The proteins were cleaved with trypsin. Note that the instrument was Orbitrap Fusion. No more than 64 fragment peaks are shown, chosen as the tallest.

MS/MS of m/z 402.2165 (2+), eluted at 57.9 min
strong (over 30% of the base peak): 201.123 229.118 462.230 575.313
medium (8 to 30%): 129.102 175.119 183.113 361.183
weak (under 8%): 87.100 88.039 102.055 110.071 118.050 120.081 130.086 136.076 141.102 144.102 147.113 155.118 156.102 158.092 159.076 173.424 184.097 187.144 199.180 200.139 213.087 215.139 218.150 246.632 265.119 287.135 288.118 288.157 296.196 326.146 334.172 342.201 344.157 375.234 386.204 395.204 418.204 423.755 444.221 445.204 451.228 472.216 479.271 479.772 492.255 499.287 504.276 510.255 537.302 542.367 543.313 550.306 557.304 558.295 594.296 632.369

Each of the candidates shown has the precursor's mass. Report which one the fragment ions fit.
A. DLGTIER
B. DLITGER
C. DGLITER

Choice B, DLITGER. b and y ion matches: 4 for A, 7 for B and 1 for C.

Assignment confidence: 0.90
Matched peaks: [(201.12, "a2"), (462.23, "y4"), (575.31, "y5"), (229.12, "b2"), (175.12, "y1"), (361.18, "y3"), (445.20, "y4-NH3"), (187.14, "int(IT-CO)"), (215.14, "int(IT)"), (557.30, "y5-H2O"), (344.16, "y3-NH3"), (158.09, "y1-NH3"), (102.06, "imm. E"), (88.04, "a1"), (159.08, "int(TG)"), (444.22, "y4-H2O"), (288.12, "int(TGE)"), (342.20, "b3"), (287.14, "y2-NH3"), (288.16, "y5 2+")]